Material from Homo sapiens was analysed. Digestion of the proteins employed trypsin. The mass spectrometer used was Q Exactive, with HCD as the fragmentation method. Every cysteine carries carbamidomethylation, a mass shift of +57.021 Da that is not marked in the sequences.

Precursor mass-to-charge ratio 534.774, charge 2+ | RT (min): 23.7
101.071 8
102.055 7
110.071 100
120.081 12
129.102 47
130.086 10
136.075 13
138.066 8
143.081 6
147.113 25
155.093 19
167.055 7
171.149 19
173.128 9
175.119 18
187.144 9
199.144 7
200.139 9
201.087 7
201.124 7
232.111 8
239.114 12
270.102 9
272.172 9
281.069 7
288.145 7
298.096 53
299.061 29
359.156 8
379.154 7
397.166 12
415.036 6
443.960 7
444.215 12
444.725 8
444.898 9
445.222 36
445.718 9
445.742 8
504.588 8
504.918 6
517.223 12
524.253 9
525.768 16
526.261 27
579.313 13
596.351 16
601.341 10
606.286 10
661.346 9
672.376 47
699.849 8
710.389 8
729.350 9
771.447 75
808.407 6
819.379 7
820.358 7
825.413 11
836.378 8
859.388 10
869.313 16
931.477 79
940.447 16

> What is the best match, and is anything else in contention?
HCVANVNVR, 99%

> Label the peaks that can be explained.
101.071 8 unassigned
102.055 7 unassigned
110.071 100 immonium H
120.081 12 unassigned
129.102 47 unassigned
130.086 10 unassigned
136.075 13 unassigned
138.066 8 unassigned
143.081 6 unassigned
147.113 25 unassigned
155.093 19 unassigned
167.055 7 unassigned
171.149 19 unassigned
173.128 9 unassigned
175.119 18 y1
187.144 9 unassigned
199.144 7 unassigned
200.139 9 unassigned
201.087 7 unassigned
201.124 7 unassigned
232.111 8 unassigned
239.114 12 unassigned
270.102 9 a2
272.172 9 unassigned
281.069 7 unassigned
288.145 7 unassigned
298.096 53 b2
299.061 29 unassigned
359.156 8 unassigned
379.154 7 b3-H2O
397.166 12 b3
415.036 6 unassigned
443.960 7 unassigned
444.215 12 unassigned
444.725 8 unassigned
444.898 9 unassigned
445.222 36 unassigned
445.718 9 unassigned
445.742 8 unassigned
504.588 8 unassigned
504.918 6 unassigned
517.223 12 unassigned
524.253 9 unassigned
525.768 16 p-H2O++
526.261 27 p-NH3++
579.313 13 unassigned
596.351 16 unassigned
601.341 10 y5
606.286 10 unassigned
661.346 9 unassigned
672.376 47 y6
699.849 8 unassigned
710.389 8 unassigned
729.350 9 unassigned
771.447 75 y7
808.407 6 unassigned
819.379 7 unassigned
820.358 7 unassigned
825.413 11 unassigned
836.378 8 unassigned
859.388 10 unassigned
869.313 16 unassigned
931.477 79 y8
940.447 16 unassigned

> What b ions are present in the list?
b2 and b3.

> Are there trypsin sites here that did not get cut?
No missed cleavages.

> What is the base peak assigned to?
The m/z 110.071 peak is immonium H, meaning the immonium ion of histidine.